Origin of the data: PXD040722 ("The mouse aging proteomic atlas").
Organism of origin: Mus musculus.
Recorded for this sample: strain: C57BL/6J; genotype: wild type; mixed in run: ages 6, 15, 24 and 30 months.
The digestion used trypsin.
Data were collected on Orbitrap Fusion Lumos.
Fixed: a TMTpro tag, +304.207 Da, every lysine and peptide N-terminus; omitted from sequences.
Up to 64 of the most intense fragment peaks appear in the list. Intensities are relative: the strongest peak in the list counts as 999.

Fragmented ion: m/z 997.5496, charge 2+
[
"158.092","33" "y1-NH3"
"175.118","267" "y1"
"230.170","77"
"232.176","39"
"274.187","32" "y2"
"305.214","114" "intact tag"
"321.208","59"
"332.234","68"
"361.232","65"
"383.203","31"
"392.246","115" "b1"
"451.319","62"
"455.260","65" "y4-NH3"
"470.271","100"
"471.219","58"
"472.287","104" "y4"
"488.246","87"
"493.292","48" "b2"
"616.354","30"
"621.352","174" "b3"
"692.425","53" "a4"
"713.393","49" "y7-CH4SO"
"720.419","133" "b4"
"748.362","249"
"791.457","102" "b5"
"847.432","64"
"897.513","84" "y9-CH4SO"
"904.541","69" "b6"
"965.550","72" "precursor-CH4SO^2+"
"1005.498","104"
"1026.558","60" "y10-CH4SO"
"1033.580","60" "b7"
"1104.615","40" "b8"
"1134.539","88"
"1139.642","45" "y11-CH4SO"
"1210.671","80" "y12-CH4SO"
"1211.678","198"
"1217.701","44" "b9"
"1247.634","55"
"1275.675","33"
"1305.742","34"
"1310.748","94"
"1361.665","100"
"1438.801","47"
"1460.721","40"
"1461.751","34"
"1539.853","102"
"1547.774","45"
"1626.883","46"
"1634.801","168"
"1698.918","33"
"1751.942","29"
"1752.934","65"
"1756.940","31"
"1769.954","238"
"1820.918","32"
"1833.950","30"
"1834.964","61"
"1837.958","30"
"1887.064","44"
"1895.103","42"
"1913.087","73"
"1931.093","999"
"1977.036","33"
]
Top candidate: STQVALEALSAM(ox)PTVR - near certain
PTMs: oxidation on M12
Calculated mass: 1993.0839 Da
Mass error: +0.4 ppm
Intensity explained: 32%
Species: Mus musculus